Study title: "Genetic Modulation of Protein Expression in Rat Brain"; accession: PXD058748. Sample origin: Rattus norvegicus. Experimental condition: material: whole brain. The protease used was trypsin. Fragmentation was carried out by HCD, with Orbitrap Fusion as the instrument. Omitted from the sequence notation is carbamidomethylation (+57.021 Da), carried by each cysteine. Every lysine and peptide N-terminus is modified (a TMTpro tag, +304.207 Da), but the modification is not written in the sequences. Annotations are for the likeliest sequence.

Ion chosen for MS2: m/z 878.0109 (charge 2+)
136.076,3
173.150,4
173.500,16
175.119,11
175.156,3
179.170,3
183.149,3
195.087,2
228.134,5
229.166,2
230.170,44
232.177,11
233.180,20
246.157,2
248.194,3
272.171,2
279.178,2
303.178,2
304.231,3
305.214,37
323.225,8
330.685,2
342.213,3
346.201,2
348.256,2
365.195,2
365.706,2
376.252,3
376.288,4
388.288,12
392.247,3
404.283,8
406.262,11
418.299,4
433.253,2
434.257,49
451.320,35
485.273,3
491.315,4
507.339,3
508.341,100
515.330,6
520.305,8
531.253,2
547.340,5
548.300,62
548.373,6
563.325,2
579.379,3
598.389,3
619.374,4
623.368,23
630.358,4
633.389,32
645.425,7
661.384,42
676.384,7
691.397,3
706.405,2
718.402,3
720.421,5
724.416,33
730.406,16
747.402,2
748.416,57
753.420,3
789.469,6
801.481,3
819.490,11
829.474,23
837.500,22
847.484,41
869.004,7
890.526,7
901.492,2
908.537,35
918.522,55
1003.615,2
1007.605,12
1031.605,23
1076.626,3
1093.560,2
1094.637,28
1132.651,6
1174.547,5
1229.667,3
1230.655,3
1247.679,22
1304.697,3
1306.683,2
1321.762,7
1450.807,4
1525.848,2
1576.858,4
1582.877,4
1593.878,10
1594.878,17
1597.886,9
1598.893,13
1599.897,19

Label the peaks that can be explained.
451.320 y1, 508.341 y2, 623.368 y3, 724.416 y4, 837.500 y5, 908.537 y6, 1007.605 y7, 1094.637 y8, 1321.762 y10, 434.257 b1, 548.300 b2, 661.384 b3, 748.416 b4, 847.484 b5, 918.522 b6, 1031.605 b7, 1132.651 b8, 1247.679 b9, 1304.697 b10, 491.315 y2-17, 706.405 y4-18, 819.490 y5-18, 890.526 y6-18, 1076.626 y8-18, 730.406 b4-18, 829.474 b5-18, 901.492 b6-17, 1229.667 b9-18, 1230.655 b9-17, 406.262 a1, 520.305 a2, 633.389 a3, 720.421 a4, 1003.615 a7, 869.004 prec-18^2, 228.134 int(NI), 305.214 cleaved tag

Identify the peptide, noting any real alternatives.
ENISVALTDGK (99%)

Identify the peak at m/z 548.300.
The peak at m/z 548.300 is assigned to b2, which represents the first 2 residues (EN), charge 1+.